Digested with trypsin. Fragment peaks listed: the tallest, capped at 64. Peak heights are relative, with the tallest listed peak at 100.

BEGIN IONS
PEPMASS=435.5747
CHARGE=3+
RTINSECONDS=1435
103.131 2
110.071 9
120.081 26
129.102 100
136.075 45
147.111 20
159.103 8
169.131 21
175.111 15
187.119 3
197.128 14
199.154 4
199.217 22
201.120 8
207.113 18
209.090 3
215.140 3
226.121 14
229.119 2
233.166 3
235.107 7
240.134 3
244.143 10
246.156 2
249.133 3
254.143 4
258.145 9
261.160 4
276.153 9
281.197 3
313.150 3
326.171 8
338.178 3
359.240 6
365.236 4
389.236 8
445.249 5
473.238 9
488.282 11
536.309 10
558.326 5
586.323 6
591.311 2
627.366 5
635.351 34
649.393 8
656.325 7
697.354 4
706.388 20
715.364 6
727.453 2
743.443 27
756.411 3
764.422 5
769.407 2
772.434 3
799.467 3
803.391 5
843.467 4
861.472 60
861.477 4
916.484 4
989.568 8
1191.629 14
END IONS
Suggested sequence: LSDKPDIFLEK (secure)
Modifications: none | Elemental formula: C60H97N13O19 | Theoretical neutral mass: 1303.7024 Da | Precursor mass error: -0.1 ppm | Share of listed intensity explained: 47% | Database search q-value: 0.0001 | Precursor neutral mass: 1303.702 Da | Residues the ladder does not order: none
Peak annotations: 147.11 = y1; 276.15 = y2; 389.24 = y3; 536.31 = y4; 649.39 = y5; 764.42 = y6; 861.47 = y7; 989.57 = y8; 1191.63 = y10; 201.12 = b2; 656.33 = b6; 769.41 = b7; 916.48 = b8; 129.10 = y1-H2O; 258.15 = y2-H2O; 843.47 = y7-H2O; 326.17 = PDI internal; 473.24 = PDIF internal; 586.32 = PDIFL internal; 715.36 = PDIFLE internal; 120.08 = immonium F